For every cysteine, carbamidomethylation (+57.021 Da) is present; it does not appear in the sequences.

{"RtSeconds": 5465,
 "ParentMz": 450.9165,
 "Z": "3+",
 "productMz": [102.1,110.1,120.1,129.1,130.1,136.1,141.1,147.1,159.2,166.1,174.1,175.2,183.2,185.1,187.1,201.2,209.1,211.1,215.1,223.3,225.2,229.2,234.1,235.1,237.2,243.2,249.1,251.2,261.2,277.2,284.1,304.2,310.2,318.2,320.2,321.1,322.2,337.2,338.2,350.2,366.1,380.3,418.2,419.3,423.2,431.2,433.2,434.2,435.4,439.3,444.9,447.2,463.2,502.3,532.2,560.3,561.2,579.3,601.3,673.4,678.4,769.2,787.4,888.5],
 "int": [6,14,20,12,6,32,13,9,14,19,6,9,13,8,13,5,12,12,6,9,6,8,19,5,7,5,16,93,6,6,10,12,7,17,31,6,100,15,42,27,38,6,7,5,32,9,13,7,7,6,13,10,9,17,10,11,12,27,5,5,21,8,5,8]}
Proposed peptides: {"GEYLPLVELW(+3.99)K": 0.90}
Modifications: oxidation to kynurenine on W10
Elemental formula: C65H99N13O18
Mass error: +3.4 ppm
Share of listed intensity explained: 35%
Bond coverage: 8 of 10
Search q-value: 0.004
Peak labels: 322.2 = a3, 136.1 = immonium Y, 320.2 = y2-NH3, 579.3 = y4, 350.2 = b3, 678.4 = y5, 337.2 = y2, 159.2 = a2, 187.1 = b2, 129.1 = y1-H2O, 560.3 = b5, 463.2 = b4, 147.1 = y1, 888.5 = y7, 673.4 = b6

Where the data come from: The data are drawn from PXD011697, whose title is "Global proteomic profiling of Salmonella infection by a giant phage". Derived from Salmonella phage SPN3US. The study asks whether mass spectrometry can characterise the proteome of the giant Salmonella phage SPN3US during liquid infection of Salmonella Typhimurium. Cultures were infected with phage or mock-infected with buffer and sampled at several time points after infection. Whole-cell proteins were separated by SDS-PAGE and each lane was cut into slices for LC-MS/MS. Experimental condition: material: cells; medium: M9CA medium with glucose. The sample was digested using trypsin. Note that the instrument was Orbitrap Fusion Lumos. Expect fragment mass errors of up to 0.5 m/z.